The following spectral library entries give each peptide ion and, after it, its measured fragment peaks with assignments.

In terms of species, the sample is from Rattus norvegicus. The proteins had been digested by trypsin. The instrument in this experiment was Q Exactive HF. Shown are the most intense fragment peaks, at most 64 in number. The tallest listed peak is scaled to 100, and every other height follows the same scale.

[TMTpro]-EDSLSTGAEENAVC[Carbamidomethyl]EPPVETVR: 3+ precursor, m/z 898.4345
m=1508.702 i=40 b12, m=1499.714 i=2 y13, m=1490.690 i=6 b12-H2O, m=1437.666 i=5 b11,
m=1370.672 i=6 y12, m=1323.623 i=8 b10, m=1305.612 i=2 b10-H2O, m=1256.629 i=7 y11,
m=1194.579 i=15 b9, m=1185.592 i=24 y10, m=1176.570 i=2 b9-H2O, m=1166.581 i=2 a9,
m=1158.558 i=2, m=1086.524 i=57 y9, m=1069.500 i=3 y9-NH3, m=1068.513 i=2 y9-H2O,
m=1065.537 i=23 b8, m=1047.529 i=4 b8-H2O, m=1037.542 i=3 a8, m=1029.516 i=3,
m=994.500 i=14 b7, m=976.489 i=21 b7-H2O, m=958.479 i=4, m=937.479 i=11 b6,
m=926.493 i=15 y8, m=919.468 i=10 b6-H2O, m=908.482 i=5 y8-H2O, m=901.457 i=8,
m=836.431 i=21 b5, m=818.421 i=9 b5-H2O, m=797.451 i=100 y7, m=780.425 i=7 y7-NH3,
m=749.400 i=28 b4, m=737.419 i=2, m=731.389 i=6 b4-H2O, m=721.405 i=5 a4,
m=700.398 i=14 y6, m=636.315 i=12 b3, m=618.305 i=2 b3-H2O, m=603.346 i=2 y5,
m=572.230 i=2, m=549.284 i=7 b2, m=504.277 i=6 y4, m=444.172 i=2 int AEEN,
m=434.256 i=3 b1, m=423.223 i=3 int EPPV, m=375.234 i=5 y3, m=373.135 i=2 int EEN,
m=359.155 i=2 int TGAE, m=355.125 i=3 int EEN-H2O, m=315.129 i=3 int ENA, m=294.181 i=2 int PPV,
m=290.080 i=3 int C[Carbamidomethyl]E, m=274.187 i=2 y2, m=262.085 i=2 int C[Carbamidomethyl]E-CO, m=259.093 i=4 int EE,
m=258.108 i=2 int GAE, m=241.082 i=3 int EE-H2O, m=226.082 i=2, m=201.087 i=3 int AE,
m=186.087 i=2 int NA, m=175.119 i=6 y1, m=158.092 i=2 y1-NH3, m=138.055 i=2
Estimated confidence: near certain, 99%